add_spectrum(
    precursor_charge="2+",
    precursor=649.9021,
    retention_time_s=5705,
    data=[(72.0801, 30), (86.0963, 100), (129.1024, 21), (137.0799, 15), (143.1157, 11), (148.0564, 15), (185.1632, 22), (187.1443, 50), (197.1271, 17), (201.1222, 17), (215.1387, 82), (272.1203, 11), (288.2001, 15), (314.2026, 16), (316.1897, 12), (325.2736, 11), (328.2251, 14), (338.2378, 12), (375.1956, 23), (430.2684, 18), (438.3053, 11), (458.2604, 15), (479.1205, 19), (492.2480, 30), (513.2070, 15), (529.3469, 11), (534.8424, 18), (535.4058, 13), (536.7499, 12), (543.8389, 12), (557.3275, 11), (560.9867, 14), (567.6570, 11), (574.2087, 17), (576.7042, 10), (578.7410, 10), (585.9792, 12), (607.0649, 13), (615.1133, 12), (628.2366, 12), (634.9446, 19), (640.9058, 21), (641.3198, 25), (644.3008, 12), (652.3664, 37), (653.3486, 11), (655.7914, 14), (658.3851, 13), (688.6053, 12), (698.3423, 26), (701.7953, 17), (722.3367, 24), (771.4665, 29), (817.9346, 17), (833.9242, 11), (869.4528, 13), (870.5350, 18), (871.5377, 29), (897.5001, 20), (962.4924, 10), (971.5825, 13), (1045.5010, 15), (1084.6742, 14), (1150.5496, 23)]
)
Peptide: TLLTVLEQILR
Chance of being right: 99%
PTMs: none
Chemical formula: C59H107N15O17
Calculated monoisotopic mass: 1297.7969 Da
Mass error: -5.6 ppm
Intensity explained: 35%
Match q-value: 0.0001
From protein: Valine--tRNA ligase (valS, G4T0U2)
Protein positions: 723-733
Protein's organism: Methylotuvimicrobium alcaliphilum
Order taken from the database: T1-L2, Q8-I9, L10-R11
Annotation: Imm-L/I (86.0963), b2 (215.1387), a2 (187.1443), Imm-V (72.0801), y6 (771.4665), parent-18(2+) (640.9058), y7 (870.5350), b2-18 (197.1271), y2 (288.2001), b3 (328.2251), y9 (1084.6742), y5 (658.3851), y8 (971.5825), y4 (529.3469)

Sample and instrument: In terms of species, the sample is from Methylotuvimicrobium alcaliphilum 20Z. The study asks how a Methylotuvimicrobium alcaliphilum strain adapted by laboratory evolution to tolerate rhamnolipids differs from its parent when grown on methane without rhamnolipids. The wild-type and adapted (DASS) strains were grown in triplicate in Pi medium under methane–air, and cells were harvested at 24 and 48 h for whole-proteome analysis. Proteomic results were combined with metabolite and fatty acid measurements. Recorded for this sample: material: cells; medium: Pi medium with methane. Peptides were generated by digestion with trypsin. Acquisition instrument: 6550 iFunnel Q-TOF LC/MS.